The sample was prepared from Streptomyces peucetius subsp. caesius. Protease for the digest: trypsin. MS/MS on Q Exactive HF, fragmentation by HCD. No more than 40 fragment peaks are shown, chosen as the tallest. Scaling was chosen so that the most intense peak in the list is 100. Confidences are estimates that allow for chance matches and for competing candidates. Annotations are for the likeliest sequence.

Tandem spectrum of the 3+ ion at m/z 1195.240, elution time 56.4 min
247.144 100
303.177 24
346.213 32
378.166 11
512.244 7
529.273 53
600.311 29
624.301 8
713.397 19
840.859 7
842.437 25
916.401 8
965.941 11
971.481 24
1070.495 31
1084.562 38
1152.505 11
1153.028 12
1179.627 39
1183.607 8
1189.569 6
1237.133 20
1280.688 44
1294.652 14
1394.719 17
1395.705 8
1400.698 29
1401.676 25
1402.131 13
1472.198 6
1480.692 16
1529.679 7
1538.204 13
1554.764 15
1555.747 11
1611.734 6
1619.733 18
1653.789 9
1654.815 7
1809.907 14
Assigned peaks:
303.177,y2 +QR
529.273,y4 +PE
600.311,y5 +A
713.397,y6 +L
842.437,y7 +E
971.481,y8 +E
1084.562,y9 +L
1280.688,y11 +PV
1394.719,y12 +N
1554.764,y13 +C[Carbamidomethyl]
1809.907,y16 +GVV
1179.627,y21²⁺
1237.133,y22²⁺ +D
1294.652,y23²⁺ +D
1400.698,y25²⁺ +PD
1480.692,y26²⁺ +C[Carbamidomethyl]
1538.204,y27²⁺ +D
1619.733,y28²⁺ +Y
247.144,b2 +VF
346.213,b3 +V
624.301,b5 +YD
916.401,b16²⁺
965.941,b17²⁺ +V
1152.505,b20²⁺ +VC[Carbamidomethyl]N
512.244,y4-NH3
1472.198,y26-NH3²⁺
1529.679,y27-NH3²⁺
1189.569,precursor-NH3³⁺
378.166,int(VYD)
Possible peptides:
1) VFVYDC[Carbamidomethyl]PDDDGVRHVGVVC[Carbamidomethyl]NPVLEELAPEQR (0.99)
PTMs: carbamidomethylation on C6 and carbamidomethylation on C19
Elemental formula: C155H239N43O51S2
Calculated mass: 3582.6872 Da
Matched intensity: 83%
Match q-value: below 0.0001
Measured neutral mass: 3582.698 Da
Order not shown by the fragments: V1-F2, P7-D8, G11-V15, P21-V22, P28-E29, Q30-R31